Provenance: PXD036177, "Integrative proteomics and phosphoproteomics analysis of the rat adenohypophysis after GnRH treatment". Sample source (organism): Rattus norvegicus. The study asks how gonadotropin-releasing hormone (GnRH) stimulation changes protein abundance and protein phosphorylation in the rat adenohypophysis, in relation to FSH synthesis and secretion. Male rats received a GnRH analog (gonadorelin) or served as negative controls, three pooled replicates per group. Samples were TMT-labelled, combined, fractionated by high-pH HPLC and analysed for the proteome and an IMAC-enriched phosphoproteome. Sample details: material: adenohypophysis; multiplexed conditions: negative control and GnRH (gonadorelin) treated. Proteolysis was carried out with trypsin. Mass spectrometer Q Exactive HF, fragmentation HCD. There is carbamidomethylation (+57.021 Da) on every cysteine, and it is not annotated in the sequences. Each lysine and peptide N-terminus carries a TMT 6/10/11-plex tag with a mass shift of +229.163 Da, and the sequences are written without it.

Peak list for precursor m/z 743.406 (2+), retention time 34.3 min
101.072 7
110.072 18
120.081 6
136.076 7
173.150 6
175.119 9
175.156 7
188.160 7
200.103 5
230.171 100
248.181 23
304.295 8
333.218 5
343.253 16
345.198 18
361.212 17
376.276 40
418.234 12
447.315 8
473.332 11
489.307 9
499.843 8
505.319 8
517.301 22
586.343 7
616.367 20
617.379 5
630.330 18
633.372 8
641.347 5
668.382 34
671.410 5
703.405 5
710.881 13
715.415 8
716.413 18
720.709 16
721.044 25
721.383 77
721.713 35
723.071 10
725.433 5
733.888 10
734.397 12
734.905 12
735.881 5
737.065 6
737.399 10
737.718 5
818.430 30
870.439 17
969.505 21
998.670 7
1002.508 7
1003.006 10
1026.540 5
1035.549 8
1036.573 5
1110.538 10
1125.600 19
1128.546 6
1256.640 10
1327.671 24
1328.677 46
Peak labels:
376.276	y1 +K
505.319	y2 +E
668.382	y3 +Y
870.439	y5 +SD
969.505	y6 +V
1125.600	y8 +GV
361.212	b1 +M
418.234	b2 +G
517.301	b3 +V
616.367	b4 +V
703.405	b5 +S
818.430	b6 +D
1110.538	b8 +YE
333.218	a1
489.307	a3
734.397	precursor-H2O²⁺
136.076	immonium Y
230.171	intact tag
734.905	precursor-H2O²⁺ iso1
Match: MGVVSDYEK
Reliability: firm, 99%
Alternative assignments: none in contention
Calculated monoisotopic mass: 1484.7951 Da
Cleavages seen: 8 of 8
Protein match: Ubiquitin-like modifier-activating enzyme 5 (Uba5, Q5M7A4)
Location: 60-68
Species: Rattus norvegicus
Observed mass: 1484.797 Da
Stretches of unproven order: none